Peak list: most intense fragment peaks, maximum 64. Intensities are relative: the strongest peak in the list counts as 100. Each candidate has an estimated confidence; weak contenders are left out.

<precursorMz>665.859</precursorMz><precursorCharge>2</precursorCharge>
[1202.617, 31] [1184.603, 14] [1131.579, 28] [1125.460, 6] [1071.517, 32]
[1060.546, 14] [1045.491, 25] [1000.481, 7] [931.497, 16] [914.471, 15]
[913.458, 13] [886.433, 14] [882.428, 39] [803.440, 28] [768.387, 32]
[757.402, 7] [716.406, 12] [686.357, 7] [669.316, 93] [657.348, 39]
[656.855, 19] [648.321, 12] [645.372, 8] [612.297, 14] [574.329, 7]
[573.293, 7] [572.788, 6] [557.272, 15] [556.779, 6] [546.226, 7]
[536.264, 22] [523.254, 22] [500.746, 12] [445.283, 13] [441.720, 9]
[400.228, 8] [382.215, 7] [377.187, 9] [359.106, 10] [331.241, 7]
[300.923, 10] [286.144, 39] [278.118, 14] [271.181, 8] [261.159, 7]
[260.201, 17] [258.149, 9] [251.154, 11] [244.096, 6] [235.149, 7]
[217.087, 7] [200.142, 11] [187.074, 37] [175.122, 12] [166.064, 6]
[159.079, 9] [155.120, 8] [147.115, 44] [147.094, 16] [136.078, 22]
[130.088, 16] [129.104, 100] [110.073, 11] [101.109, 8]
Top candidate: KAAEQSAAENALK
Reliability: secure
Modifications: none | Monoisotopic mass: 1329.6888 Da | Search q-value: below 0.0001 | Source protein: Ribonuclease 3 (rnc, A0A2R8A0L4) | Taxon: Carnobacterium divergens
Ion assignments:
y1 147.115
y2 260.201
y3 331.241
y4 445.283
y5 574.329
y6 645.372
y7 716.406
y8 803.440
y9 931.497
y10 1060.546
y11 1131.579
y12 1202.617
b2 200.142
b3 271.181
b4 400.228
b7 686.357
b8 757.402
b9 886.433
b10 1000.481
b10++ 500.746
b11 1071.517
b11++ 536.264
b12 1184.603
y1-H2O 129.104
y1-NH3 130.088
y9-NH3 914.471
b4-H2O 382.215
a1 101.109
precursor-H2O++ 656.855
precursor-NH3++ 657.348
int. SA 159.079
int. EN 244.096
Likely also present: GEVYNVGGHNER [z=2] - y1 175.122, b2 187.074, b3 286.144, y5 612.297, y6 669.316, y7 768.387, y8 882.428, y9 1045.491

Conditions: Sample details: material: bacterial cells; medium: meat simulation medium; time: exponential growth phase. Proteins were proteolysed with trypsin. For these measurements the instrument was Q Exactive HF-X and fragmentation was done by HCD.